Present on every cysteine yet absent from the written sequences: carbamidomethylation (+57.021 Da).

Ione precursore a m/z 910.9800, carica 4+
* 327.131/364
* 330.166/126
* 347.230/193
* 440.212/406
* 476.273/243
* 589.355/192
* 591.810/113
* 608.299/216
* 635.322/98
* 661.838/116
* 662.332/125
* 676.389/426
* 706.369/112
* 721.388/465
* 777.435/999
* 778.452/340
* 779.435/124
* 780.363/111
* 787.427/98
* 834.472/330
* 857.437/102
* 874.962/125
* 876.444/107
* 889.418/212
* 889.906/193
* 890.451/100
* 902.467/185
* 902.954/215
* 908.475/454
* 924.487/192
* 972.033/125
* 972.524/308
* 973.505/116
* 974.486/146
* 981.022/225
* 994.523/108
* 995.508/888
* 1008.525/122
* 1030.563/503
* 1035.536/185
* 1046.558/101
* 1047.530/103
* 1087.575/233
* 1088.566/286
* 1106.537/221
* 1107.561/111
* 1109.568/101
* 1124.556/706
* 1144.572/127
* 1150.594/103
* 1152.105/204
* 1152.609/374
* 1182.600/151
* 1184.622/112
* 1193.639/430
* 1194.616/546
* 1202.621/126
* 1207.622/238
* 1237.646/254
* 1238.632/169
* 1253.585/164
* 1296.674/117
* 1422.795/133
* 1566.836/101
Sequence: LPNDPAIISNFSAAVVHTIVNETLESMTSLEVTK 98%
Molecular formula: C160H262N40O54S
Mass error: +5.6 ppm
Explained intensity: 64%
Bonds covered: 20 of 33
Species: Homo sapiens
Measured neutral mass: 3639.891 Da
Order taken from the database: L1-D4, P5-A6, S9-N10, S12-T18, V32-K34
Assignments: y3 (347.23) | y4 (476.27) | y5 (589.36) | y6 (676.39) | y7 (777.44) | y8 (908.48) | y9 (995.51) | y10 (1124.56) | y11 (1237.65) | b4 (440.21) | b6 (608.30) | b7 (721.39) | b8 (834.47) | b10 (1035.54) | b11 (1182.60) | b18 2+ (924.49) | b19 2+ (981.02) | b20 2+ (1030.56) | b21 2+ (1087.58) | b22 2+ (1152.11) | b23 2+ (1202.62) | y8-H2O (890.45) | y10-H2O (1106.54) | b19-H2O 2+ (972.03) | b19-NH3 2+ (972.52) | b23-H2O 2+ (1193.64) | internal PND (327.13) | internal LES (330.17) | b22 2+ iso1 (1152.61)

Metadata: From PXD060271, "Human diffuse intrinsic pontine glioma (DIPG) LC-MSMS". Material from Homo sapiens was analysed. Proteins were proteolysed with trypsin. The spectra come from Q Exactive HF, and fragmentation was by HCD.